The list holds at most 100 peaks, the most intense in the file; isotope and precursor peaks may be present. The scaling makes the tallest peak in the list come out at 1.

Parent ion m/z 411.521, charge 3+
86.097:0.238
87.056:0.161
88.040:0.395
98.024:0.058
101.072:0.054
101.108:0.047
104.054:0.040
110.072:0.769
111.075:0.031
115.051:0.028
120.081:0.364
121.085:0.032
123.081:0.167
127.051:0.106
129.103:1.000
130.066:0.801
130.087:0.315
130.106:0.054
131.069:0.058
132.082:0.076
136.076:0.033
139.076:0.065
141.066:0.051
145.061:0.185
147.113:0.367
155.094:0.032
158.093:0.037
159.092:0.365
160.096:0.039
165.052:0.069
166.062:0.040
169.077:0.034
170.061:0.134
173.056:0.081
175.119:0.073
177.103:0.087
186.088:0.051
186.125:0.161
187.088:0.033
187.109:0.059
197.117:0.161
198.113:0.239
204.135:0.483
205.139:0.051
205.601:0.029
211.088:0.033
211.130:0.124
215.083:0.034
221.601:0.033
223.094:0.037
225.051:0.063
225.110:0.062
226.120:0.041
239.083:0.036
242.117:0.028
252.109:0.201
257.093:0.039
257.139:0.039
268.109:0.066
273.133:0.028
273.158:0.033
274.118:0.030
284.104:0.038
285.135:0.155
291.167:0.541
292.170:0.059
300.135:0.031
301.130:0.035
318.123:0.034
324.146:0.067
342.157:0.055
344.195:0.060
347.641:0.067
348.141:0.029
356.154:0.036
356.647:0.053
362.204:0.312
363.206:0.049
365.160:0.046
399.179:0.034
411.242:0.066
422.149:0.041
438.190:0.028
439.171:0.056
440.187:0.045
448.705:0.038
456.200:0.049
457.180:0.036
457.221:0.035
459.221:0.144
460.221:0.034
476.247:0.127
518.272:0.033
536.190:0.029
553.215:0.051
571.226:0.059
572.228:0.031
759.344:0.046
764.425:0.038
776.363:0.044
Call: DGFHNWNASGK
Chance of being right: 99%
Molecular formula: C54H73N17O17
Explained intensity: 65%
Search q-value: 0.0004
Protein match: Putative Vitamin B12 transporter BtuB (NITMOv2_1830, A0A0K2GBC1)
Protein positions: 227-237
Protein's organism: Nitrospira moscoviensis
Neutral mass: 1231.541 Da
Order not shown by the fragments: D1-G2
Labelled peaks: 87.056: immonium N, 88.040: a1, 101.108: immonium K, 110.072: immonium H, 111.075: immonium H iso1, 120.081: immonium F, 121.085: immonium F iso1, 129.103: y1-H2O, 130.087: y1-NH3, 130.106: y1-H2O iso1, 145.061: a2, 147.113: y1, 158.093: int NA-CO, 159.092: immonium W, 160.096: immonium W iso1, 173.056: b2, 186.088: int NA, 186.125: y2-H2O, 187.109: y2-NH3, 204.135: y2, 205.139: y2 iso1, 252.109: int HN, 257.139: int FH-CO, 273.133: int NW-CO, 273.158: y3-H2O, 285.135: int FH, 291.167: y3, 292.170: y3 iso1, 301.130: int NW, 342.157: int GFH, 344.195: y4-H2O, 362.204: y4, 363.206: y4 iso1, 399.179: int FHN, 438.190: int HNW, 439.171: b4-H2O, 448.705: y8-NH3^2+, 456.200: int GFHN, 457.180: b4, 457.221: y8^2+, 459.221: y5-NH3, 460.221: y5-NH3 iso1, 476.247: y5, 553.215: b5-H2O, 571.226: b5, 572.228: b5 iso1, 759.344: y7-NH3, 776.363: y7

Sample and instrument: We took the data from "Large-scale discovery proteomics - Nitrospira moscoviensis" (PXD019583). The sample under study is from Nitrospira moscoviensis. Sample conditions: strain: M-1; genome: NZ_CP011801.1; material: cells; medium: NOB mineral salts medium with nitrite; setting: membrane bioreactor, steady state; extract: membrane protein fraction (DDM solubilised). The protease used was trypsin. For these measurements the instrument was Q Exactive.